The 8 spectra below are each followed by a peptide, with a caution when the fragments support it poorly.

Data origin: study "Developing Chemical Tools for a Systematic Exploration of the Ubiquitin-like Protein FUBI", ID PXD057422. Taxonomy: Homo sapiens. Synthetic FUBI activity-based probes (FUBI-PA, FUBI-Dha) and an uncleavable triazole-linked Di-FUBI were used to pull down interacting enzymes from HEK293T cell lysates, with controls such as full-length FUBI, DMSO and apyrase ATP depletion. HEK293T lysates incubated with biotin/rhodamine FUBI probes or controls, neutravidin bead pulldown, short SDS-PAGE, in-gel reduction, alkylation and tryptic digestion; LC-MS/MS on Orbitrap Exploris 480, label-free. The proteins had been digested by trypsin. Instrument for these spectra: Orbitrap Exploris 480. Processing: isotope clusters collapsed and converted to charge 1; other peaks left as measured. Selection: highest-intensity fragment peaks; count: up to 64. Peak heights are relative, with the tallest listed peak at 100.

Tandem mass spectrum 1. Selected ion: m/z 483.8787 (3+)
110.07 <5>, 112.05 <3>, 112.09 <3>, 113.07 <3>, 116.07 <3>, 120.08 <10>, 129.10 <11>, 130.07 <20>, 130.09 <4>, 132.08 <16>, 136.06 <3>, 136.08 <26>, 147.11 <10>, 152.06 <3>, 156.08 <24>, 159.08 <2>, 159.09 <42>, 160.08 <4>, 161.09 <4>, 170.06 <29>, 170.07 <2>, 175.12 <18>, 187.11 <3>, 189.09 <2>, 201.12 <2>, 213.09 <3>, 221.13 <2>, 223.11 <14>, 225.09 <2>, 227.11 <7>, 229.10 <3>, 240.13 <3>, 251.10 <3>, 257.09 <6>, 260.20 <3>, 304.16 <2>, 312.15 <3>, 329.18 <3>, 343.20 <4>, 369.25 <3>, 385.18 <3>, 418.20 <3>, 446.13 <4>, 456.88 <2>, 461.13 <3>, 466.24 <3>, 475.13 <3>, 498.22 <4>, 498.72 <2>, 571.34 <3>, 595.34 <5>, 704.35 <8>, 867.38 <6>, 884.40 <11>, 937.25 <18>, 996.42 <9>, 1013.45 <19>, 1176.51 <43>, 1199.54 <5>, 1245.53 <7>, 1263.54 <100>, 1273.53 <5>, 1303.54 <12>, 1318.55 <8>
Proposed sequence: WSYEM[Dioxidation]FRNER [good]
Theoretical neutral mass: 1448.6143 Da
Mass error: -0.0 ppm
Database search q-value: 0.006
From protein: Acetyl-CoA carboxylase 1 (ACACA, Q13085)
Protein's organism: Homo sapiens
Annotation:
112.09  R-NH3 immonium
120.08  F immonium
136.08  Y immonium
159.09  W immonium
175.12  y1
223.11  SY-CO internal
251.10  SY internal
304.16  y2
418.20  y3
498.22  y7-H2O^2+
498.72  y7-NH3^2+
704.35  y5-NH3
867.38  y6-NH3
884.40  y6
996.42  y7-NH3
1013.45  y7
1176.51  y8
1245.53  y9-H2O
1263.54  y9

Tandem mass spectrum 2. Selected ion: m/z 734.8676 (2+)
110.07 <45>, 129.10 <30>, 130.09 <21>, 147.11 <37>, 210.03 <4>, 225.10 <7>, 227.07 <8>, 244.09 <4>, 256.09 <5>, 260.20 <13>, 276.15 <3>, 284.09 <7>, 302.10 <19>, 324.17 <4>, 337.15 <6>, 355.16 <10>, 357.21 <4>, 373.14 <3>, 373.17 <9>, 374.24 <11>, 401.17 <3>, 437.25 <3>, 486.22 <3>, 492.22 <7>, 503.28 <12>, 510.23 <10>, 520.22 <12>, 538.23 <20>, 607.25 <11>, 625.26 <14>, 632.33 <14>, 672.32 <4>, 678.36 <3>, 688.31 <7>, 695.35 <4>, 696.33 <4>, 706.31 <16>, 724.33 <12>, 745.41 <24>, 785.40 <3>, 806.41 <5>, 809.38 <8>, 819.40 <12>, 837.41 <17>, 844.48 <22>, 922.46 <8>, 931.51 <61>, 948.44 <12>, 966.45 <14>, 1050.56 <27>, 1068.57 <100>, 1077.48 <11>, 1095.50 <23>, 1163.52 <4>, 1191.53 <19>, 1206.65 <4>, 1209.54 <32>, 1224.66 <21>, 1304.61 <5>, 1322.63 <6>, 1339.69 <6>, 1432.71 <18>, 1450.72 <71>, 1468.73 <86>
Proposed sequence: EDGVHSVIEENIK [firm]
Theoretical neutral mass: 1467.7205 Da
Mass error: +0.1 ppm
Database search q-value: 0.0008
From protein: Acetyl-CoA carboxylase 1 (ACACA, Q13085)
Protein's organism: Homo sapiens
Annotation:
110.07  H immonium
129.10  y1-H2O
130.09  y1-NH3
147.11  y1
225.10  HS internal
227.07  b2-H2O
244.09  EN internal
260.20  y2
284.09  b3-H2O
302.10  b3
324.17  VHS internal
357.21  y3-NH3
373.14  EEN internal
373.17  a4
374.24  y3
401.17  b4
437.25  HSVI internal
486.22  IEEN internal
503.28  y4
510.23  a5
520.22  b5-H2O
538.23  b5
607.25  b6-H2O
625.26  b6
632.33  y5
696.33  a7
706.31  b7-H2O
724.33  b7
745.41  y6
819.40  b8-H2O
837.41  b8
844.48  y7
931.51  y8
948.44  b9-H2O
966.45  b9
1050.56  y9-H2O
1068.57  y9
1077.48  b10-H2O
1095.50  b10
1191.53  b11-H2O
1206.65  y11-H2O
1209.54  b11
1224.66  y11
1304.61  b12-H2O
1322.63  b12
1339.69  y12
1468.73  precursor

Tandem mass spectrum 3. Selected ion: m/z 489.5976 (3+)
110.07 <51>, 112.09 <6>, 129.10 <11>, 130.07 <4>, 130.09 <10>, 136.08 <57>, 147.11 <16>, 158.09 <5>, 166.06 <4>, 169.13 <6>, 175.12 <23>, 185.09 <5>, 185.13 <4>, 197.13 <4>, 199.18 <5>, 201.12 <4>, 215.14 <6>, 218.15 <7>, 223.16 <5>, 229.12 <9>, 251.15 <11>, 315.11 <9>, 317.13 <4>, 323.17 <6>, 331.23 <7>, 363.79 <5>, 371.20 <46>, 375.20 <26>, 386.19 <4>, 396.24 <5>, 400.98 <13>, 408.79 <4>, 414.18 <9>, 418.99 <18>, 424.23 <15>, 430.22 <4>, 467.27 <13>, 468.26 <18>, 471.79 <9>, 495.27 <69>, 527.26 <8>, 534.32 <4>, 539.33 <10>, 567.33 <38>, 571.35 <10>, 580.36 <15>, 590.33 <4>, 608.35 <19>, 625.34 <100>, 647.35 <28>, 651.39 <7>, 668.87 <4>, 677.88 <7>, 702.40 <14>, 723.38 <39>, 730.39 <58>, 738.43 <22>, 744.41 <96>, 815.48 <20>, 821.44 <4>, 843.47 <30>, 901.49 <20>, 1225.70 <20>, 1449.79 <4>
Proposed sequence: [Acetyl]-RPGAALDPGC[Carbamidomethyl]VLAK [fair]
Annotation:
112.09  R-NH3 immonium
129.10  y1-H2O
130.09  y1-NH3
147.11  y1
201.12  y2-NH3
218.15  y2
315.11  PGC[Carbamidomethyl] internal
317.13  GC[Carbamidomethyl]V internal
331.23  y3
396.24  a4
414.18  PGC[Carbamidomethyl]V internal
424.23  b4
430.22  y8^2+
467.27  a5
495.27  b5
527.26  PGC[Carbamidomethyl]VL internal
580.36  a6
590.33  y5
608.35  b6
647.35  y6
723.38  b7
744.41  y7

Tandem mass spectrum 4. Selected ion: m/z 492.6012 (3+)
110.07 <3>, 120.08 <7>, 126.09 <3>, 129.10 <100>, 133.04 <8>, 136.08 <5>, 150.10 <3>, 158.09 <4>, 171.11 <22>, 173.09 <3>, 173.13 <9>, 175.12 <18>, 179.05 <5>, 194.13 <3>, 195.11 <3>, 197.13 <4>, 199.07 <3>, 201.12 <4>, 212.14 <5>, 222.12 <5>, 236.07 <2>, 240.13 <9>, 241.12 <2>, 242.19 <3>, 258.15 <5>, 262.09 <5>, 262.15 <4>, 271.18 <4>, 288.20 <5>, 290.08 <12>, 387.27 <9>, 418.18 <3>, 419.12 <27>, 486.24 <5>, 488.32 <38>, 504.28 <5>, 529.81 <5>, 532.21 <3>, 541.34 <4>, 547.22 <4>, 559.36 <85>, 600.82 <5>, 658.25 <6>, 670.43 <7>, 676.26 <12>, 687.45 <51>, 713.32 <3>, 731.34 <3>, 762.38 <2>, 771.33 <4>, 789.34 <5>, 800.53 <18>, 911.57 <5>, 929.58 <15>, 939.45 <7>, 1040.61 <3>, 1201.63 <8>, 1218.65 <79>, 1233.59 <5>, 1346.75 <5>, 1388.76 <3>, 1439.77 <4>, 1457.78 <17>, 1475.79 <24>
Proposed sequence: [Acetyl]-SKC[Carbamidomethyl]EEIKATVIR [good]
Theoretical neutral mass: 1474.7814 Da
Mass error: +0.3 ppm
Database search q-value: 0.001
Annotation:
133.04  C(cam) immonium
158.09  y1-NH3
173.09  AT internal
173.13  TV-CO internal
175.12  y1
201.12  TV internal
240.13  b2-H2O
241.12  b2-NH3
242.19  IK internal
258.15  b2
262.09  C[Carbamidomethyl]E-CO internal
271.18  y2-NH3
288.20  y2
290.08  C[Carbamidomethyl]E internal
387.27  y3
418.18  b3
419.12  C[Carbamidomethyl]EE internal
488.32  y4
529.81  y9^2+
532.21  C[Carbamidomethyl]EEI internal
541.34  y5-H2O
547.22  b4
559.36  y5
600.82  y10-H2O^2+
658.25  b5-H2O
670.43  y6-NH3
676.26  b5
687.45  y6
771.33  b6-H2O
789.34  b6
800.53  y7
911.57  y8-H2O
929.58  y8
1040.61  y9-H2O
1201.63  y10-NH3
1218.65  y10
1346.75  y11
1475.79  precursor

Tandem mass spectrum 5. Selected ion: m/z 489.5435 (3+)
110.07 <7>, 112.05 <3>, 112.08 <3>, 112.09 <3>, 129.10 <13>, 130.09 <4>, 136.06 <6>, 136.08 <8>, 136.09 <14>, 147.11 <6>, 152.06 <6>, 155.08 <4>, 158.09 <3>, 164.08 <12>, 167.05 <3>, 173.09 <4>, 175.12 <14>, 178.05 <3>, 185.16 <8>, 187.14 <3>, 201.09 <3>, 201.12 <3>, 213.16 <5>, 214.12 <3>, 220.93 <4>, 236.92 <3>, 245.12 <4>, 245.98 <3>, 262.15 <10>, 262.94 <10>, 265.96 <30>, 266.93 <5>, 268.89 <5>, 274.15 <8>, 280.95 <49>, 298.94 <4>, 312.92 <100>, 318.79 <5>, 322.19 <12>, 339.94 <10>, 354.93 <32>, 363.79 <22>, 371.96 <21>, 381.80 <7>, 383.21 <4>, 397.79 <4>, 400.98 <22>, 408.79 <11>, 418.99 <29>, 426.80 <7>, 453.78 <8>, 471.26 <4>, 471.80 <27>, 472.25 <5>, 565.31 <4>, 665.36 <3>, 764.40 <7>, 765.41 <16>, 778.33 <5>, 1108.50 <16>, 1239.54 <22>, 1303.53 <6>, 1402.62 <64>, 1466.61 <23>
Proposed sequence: none found

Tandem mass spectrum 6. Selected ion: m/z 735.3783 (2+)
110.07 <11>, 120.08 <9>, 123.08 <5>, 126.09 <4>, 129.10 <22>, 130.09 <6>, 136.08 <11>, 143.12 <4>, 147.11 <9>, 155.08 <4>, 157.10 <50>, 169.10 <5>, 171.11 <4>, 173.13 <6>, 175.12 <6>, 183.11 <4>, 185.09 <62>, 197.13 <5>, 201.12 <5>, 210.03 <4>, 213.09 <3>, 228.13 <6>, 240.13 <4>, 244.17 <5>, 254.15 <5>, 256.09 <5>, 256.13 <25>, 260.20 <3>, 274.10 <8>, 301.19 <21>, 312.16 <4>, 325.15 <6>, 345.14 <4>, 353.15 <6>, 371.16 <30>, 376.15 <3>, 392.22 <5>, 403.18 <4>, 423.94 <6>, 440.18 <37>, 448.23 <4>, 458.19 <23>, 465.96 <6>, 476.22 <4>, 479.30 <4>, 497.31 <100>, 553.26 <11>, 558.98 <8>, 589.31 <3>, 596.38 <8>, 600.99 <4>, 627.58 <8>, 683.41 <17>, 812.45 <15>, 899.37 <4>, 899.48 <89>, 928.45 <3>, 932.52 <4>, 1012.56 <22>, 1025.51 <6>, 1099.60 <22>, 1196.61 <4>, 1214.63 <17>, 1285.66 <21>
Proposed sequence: [Delta:H(2)C(2)]-SAADSISESVPVGPK [fair]
Annotation:
129.10  y1-H2O
130.09  y1-NH3
147.11  y1
155.08  GP internal
157.10  a2
173.13  SI-CO internal
183.11  SI-H2O internal
185.09  b2
197.13  VP internal
201.12  SI internal
228.13  a3
244.17  y2
254.15  PVG internal
256.09  ADS-H2O internal
256.13  b3
274.10  ADS internal
301.19  y3
345.14  AADS internal
353.15  b4-H2O
371.16  b4
403.18  DSIS internal
440.18  b5-H2O
458.19  b5
497.31  y5
553.26  b6-H2O
596.38  y6
683.41  y7
812.45  y8
899.48  y9
1012.56  y10
1099.60  y11
1196.61  y12-H2O
1214.63  y12
1285.66  y13

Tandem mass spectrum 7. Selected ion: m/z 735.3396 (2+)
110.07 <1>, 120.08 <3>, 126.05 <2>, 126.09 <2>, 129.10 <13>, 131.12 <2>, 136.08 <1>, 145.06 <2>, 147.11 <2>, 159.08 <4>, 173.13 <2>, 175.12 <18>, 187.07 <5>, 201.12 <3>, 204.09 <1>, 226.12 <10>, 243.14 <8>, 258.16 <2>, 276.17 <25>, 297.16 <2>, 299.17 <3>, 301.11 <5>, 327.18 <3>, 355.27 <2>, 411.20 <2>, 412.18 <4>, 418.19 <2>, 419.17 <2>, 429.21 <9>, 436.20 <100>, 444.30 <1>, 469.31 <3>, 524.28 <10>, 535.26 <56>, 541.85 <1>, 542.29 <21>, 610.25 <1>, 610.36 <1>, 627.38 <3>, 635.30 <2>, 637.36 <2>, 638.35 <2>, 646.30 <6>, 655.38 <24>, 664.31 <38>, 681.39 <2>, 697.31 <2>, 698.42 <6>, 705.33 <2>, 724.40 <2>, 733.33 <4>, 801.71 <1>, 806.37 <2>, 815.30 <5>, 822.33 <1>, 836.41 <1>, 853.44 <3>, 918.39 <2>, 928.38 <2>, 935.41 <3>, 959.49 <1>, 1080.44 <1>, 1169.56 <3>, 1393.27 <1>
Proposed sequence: DANKLLC[Trioxidation]EVC[Carbamidomethyl]TR [good]
Theoretical neutral mass: 1468.6650 Da
Mass error: -0.2 ppm
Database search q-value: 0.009
From protein: Ubiquitin carboxyl-terminal hydrolase 16 (USP16, Q9Y5T5)
Protein's organism: Homo sapiens
Annotation:
159.08  a2
175.12  y1
187.07  b2
243.14  NK internal
258.16  y2-H2O
276.17  y2
301.11  b3
355.27  KLL internal
411.20  b4-H2O
412.18  b4-NH3
418.19  y3-H2O
419.17  y3-NH3
429.21  b4
436.20  y3
469.31  NKLL internal
524.28  b5-H2O
535.26  y4
542.29  b5
627.38  a6
637.36  b6-H2O
638.35  b6-NH3
646.30  y5-H2O
655.38  b6
664.31  y5
806.37  b7
815.30  y6
918.39  b8-NH3
928.38  y7
935.41  b8
1169.56  y9

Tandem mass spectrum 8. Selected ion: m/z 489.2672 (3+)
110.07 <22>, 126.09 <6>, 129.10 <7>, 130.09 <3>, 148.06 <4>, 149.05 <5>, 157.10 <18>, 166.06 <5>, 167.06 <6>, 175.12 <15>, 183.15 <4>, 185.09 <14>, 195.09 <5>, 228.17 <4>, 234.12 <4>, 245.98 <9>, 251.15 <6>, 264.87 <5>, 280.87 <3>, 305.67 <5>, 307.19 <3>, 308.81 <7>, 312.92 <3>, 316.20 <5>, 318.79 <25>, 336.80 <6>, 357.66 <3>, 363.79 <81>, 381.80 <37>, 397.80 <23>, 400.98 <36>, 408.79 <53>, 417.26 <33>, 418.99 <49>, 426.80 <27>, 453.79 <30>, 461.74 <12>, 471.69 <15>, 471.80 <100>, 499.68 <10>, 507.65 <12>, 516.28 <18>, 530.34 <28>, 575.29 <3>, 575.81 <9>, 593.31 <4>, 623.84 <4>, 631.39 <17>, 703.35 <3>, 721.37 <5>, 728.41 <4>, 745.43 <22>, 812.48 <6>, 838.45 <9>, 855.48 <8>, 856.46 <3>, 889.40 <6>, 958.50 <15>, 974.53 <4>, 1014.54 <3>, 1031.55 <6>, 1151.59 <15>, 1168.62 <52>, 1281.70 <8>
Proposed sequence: SPLHGTQNTINKR [firm]
Theoretical neutral mass: 1464.7797 Da
Mass error: +0.0 ppm
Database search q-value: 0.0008
From protein: Avidin (AVD, P02701)
Protein's organism: Gallus gallus
Annotation:
110.07  H immonium
157.10  a2
175.12  y1
185.09  b2
307.19  y5-H2O^2+
316.20  y5^2+
417.26  y3
516.28  y9^2+
530.34  y4
575.29  b6-H2O
575.81  y10-H2O^2+
593.31  b6
631.39  y5
703.35  b7-H2O
721.37  b7
728.41  y6-NH3
745.43  y6
855.48  y7-H2O
856.46  y7-NH3
974.53  y8
1014.54  y9-NH3
1031.55  y9
1151.59  y10-NH3
1168.62  y10
1281.70  y11